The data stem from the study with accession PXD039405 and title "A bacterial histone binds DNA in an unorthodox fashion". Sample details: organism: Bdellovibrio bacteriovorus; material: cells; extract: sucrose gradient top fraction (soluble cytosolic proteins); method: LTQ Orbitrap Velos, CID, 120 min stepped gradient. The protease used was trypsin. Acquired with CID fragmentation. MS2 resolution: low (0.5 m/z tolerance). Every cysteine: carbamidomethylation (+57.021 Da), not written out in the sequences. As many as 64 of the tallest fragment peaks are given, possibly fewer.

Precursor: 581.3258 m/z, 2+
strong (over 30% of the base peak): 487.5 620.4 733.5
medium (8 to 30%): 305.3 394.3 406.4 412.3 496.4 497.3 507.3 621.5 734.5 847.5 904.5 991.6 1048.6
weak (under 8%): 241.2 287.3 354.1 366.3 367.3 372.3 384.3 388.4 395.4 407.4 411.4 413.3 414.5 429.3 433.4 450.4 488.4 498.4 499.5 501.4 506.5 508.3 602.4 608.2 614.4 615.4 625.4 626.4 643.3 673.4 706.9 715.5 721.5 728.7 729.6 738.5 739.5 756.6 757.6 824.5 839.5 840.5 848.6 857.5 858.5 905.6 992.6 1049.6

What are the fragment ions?
y3 305.3, y4 406.4, y6 620.4, y7 733.5, y8 847.5, y9 904.5, y10 991.6, y10^2 496.4, y11 1048.6, b5 429.3, b8 756.6, b9 857.5, y4-H2O 388.4, y5-H2O 501.4, y6-H2O 602.4, y7-H2O 715.5, y10-H2O^2 487.5, b5-NH3 412.3, b7-H2O 625.4, b7-NH3 626.4, b8-H2O 738.5, b9-H2O 839.5, b9-NH3 840.5, y4 13C 407.4, b5-NH3 13C 413.3, y6 13C 621.5, y7 13C 734.5, b8 13C 757.6, y8 13C 848.6, y9 13C 905.6, y10 13C 992.6, y11 13C 1049.6

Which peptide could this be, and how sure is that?
LGSGNITITGTK, very high

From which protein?
Putative membrane protein (yvqG, Q6MHB4, Bdellovibrio bacteriovorus), residues 115 to 126.

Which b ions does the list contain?
b5, b8 and b9.

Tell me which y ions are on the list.
y3, y4, y6, y7, y8, y9, y10 and y11.

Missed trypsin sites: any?
Zero.